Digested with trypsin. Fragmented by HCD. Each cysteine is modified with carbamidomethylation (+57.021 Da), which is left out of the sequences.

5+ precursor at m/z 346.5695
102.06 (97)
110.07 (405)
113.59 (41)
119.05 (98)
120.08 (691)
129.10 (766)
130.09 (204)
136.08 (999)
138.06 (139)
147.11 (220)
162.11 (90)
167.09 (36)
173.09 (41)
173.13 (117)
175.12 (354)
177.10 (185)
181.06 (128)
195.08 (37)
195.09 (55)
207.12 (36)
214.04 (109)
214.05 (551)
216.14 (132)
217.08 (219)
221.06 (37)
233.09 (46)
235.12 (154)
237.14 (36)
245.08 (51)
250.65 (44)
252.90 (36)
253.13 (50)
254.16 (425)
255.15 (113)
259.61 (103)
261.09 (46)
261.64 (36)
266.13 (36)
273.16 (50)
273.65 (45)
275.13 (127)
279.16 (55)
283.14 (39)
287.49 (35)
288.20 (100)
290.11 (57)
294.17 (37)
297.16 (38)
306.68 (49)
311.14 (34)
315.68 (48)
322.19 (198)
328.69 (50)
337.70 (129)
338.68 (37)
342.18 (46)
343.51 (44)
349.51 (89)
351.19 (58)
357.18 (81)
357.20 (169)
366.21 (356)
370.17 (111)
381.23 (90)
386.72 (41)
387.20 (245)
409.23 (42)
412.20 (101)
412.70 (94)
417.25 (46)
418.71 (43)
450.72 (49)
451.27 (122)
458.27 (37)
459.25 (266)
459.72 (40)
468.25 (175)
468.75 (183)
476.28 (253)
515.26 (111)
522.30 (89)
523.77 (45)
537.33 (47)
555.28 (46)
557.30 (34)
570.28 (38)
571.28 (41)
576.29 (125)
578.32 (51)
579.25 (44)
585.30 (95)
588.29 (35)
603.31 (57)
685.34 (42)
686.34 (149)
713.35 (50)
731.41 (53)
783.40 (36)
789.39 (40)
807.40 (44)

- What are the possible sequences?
  SKGNYDEGFGHRPHK
Conf.: firm, 99%

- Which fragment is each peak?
  147.11 [y1] | 381.23 [y3] | 537.33 [y4] | 337.70 [y5 2+] | 731.41 [y6] | 366.21 [y6 2+] | 468.25 [y8 2+] | 216.14 [b2] | 273.16 [b3] | 387.20 [b4] | 129.10 [y1-H2O] | 130.09 [y1-NH3] | 523.77 [y9-H2O 2+] | 255.15 [b3-H2O] | 370.17 [b4-NH3] | 351.19 [GHR internal] | 102.06 [immonium E] | 110.07 [immonium H] | 120.08 [immonium F] | 136.08 [immonium Y] | 468.75 [y8 2+ isotope]

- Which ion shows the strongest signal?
  m/z: 136.08 | Ion: immonium Y | Description: the immonium ion of tyrosine

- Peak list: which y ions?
  y1, y3, y4, y5, y6 and y8.